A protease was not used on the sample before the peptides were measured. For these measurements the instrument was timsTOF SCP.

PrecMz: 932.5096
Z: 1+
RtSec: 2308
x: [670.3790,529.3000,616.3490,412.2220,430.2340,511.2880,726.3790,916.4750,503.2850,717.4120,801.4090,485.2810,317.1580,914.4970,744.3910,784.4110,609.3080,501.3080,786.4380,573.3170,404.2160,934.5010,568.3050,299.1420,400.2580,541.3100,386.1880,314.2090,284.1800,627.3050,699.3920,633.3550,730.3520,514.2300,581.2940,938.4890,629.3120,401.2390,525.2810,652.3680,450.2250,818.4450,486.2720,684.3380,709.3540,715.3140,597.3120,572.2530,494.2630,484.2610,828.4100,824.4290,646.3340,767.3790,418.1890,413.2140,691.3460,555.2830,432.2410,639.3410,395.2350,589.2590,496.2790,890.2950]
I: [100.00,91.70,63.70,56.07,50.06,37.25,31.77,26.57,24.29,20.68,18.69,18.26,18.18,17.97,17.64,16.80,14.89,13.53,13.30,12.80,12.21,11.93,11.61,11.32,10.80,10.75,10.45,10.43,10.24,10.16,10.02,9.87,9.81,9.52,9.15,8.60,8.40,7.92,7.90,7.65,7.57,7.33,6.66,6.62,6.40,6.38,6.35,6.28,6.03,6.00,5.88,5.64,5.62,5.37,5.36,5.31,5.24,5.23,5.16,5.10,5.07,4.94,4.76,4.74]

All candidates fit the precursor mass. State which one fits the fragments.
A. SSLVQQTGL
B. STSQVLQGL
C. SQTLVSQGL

Choose C, SQTLVSQGL.

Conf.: confident, 99%
Fragment annotation:
| m/z | ion |
|---|---|
| 529.3000 | b(5) |
| 616.3490 | b(6) |
| 412.2220 | b(4)-18 |
| 430.2340 | b(4) |
| 511.2880 | b(5)-18 |
| 726.3790 | b(7)-18 |
| 503.2850 | y(5) |
| 717.4120 | y(7) |
| 801.4090 | b(8) |
| 485.2810 | y(5)-18 |
| 317.1580 | b(3) |
| 914.4970 | prec-18 |
| 744.3910 | b(7) |
| 784.4110 | b(8)-17 |
| 501.3080 | a(5) |
| 404.2160 | y(4) |
| 314.2090 | internal-TLV |
| 699.3920 | y(7)-18 |
| 401.2390 | internal-TLVS |
| 486.2720 | y(5)-17 |
| 413.2140 | b(4)-17 |